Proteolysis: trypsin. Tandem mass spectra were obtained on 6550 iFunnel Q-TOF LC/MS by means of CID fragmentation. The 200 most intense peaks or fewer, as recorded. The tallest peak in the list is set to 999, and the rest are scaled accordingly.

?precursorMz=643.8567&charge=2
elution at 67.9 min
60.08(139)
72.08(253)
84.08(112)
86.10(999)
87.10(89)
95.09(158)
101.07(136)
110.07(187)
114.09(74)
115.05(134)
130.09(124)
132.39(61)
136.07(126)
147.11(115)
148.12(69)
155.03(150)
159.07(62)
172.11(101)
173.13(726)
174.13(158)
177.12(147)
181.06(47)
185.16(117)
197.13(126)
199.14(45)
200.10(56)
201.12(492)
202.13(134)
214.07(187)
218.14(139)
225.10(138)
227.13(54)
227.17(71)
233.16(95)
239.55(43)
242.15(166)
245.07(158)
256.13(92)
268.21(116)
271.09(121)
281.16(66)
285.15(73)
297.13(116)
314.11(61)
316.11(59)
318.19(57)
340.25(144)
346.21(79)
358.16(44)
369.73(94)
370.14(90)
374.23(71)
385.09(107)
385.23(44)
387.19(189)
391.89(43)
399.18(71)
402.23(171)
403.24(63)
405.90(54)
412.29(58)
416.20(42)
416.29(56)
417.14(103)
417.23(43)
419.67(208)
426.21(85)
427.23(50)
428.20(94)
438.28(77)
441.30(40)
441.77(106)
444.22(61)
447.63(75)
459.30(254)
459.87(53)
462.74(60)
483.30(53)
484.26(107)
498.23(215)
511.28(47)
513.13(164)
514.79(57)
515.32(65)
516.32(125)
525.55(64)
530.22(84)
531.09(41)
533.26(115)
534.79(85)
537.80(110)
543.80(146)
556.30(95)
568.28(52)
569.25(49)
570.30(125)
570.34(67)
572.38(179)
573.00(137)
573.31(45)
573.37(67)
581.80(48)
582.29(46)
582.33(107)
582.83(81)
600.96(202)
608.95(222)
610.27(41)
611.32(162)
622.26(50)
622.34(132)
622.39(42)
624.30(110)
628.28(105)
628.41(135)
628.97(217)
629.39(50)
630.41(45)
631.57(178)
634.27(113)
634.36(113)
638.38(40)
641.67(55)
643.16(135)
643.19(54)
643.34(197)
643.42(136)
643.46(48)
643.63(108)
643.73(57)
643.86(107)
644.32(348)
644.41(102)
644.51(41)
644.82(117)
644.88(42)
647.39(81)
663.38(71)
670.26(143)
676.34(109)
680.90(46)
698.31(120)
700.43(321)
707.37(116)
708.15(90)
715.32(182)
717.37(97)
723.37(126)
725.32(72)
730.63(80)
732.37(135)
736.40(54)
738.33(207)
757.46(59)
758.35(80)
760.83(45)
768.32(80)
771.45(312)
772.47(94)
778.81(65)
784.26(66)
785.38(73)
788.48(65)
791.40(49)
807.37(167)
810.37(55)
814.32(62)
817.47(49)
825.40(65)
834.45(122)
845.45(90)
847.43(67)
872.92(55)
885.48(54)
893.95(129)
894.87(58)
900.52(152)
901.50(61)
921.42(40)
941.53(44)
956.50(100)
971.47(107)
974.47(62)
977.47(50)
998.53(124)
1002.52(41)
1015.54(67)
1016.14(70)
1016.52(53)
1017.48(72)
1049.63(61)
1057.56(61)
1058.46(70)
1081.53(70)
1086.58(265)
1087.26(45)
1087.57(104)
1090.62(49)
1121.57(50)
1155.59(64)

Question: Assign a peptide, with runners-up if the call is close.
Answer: SIADEAGALLQAK [high]

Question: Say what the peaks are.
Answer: 84.08 -> Imm-K-NH3; 86.10 -> Imm-L/I; 87.10 -> Imm-L/I 13C; 101.07 -> Imm-Q; 130.09 -> y(1)-NH3+; 147.11 -> y(1)+; 173.13 -> a(2)+; 200.10 -> int(AGA); 201.12 -> b(2)+; 316.11 -> int(ADE); 346.21 -> y(3)+; 387.19 -> b(4)+; 459.30 -> y(4)+; 498.23 -> b(5)-H2O+; 534.79 -> y(11)-H2O++; 543.80 -> y(11)++; 569.25 -> b(6)-H2O+; 572.38 -> y(5)+; 700.43 -> y(7)+; 715.32 -> b(8)+; 900.52 -> y(9)+; 998.53 -> y(10)-NH3+; 1015.54 -> y(10)+; 1086.58 -> y(11)+

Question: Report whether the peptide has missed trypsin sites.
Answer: No missed cleavages.